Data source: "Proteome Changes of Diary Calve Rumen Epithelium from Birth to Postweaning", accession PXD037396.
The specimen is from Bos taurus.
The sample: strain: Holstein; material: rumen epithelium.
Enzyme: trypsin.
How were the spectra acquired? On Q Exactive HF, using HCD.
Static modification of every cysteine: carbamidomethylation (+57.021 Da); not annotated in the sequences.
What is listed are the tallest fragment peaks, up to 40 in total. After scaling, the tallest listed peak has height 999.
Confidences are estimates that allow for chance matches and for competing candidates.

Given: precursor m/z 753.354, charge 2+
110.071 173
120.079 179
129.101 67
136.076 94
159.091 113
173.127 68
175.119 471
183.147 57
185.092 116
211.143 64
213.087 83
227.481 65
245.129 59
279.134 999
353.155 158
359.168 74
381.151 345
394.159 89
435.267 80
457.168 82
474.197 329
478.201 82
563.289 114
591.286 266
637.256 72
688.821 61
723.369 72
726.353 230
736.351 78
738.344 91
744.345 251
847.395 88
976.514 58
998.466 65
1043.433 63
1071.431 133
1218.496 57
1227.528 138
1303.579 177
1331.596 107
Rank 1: no confident match
Precursor neutral mass: 1504.693 Da